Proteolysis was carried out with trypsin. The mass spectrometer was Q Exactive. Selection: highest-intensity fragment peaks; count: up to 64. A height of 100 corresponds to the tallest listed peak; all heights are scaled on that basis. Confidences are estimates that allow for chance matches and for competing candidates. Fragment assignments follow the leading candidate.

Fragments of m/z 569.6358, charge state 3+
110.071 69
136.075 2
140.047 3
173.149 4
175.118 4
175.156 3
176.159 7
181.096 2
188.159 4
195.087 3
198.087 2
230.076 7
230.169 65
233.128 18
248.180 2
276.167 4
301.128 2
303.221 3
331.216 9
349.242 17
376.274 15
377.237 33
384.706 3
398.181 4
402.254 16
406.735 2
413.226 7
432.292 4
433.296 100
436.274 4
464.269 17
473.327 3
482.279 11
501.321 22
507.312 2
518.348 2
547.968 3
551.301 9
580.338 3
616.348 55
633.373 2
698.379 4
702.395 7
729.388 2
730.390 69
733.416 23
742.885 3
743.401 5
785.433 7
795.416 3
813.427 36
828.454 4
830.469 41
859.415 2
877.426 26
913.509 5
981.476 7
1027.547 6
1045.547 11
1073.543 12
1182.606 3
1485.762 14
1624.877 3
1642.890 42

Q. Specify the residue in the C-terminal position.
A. Lysine (K).

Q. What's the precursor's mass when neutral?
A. 1705.886 Da, i.e. (m/z − 1.00728) × 3.

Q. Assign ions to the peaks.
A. 376.27 [y1 +K(tmt)], 433.30 [y2 +G], 733.42 [y4 +YH], 830.47 [y5 +P], 331.22 [b1 +(tmt)-T], 402.25 [b2 +A], 501.32 [b3 +V], 616.35 [b4 +D], 730.39 [b5 +N], 877.43 [b6 +M(ox)], 913.51 [y6-CH4SO], 1027.55 [y7-CH4SO], 813.43 [b6-CH4SO], 859.42 [b6-H2O], 1073.54 [b8-CH4SO], 303.22 [a1], 473.33 [a3], 702.40 [a5], 195.09 [int. HG], 230.08 [int. DN], 301.13 [int. YH], 398.18 [int. PYH], 110.07 [imm. H], 136.08 [imm. Y], 230.17 [whole tag]

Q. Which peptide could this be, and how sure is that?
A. {"(tmt)-TAVDNM(ox)PYHGK(tmt)": "confident"}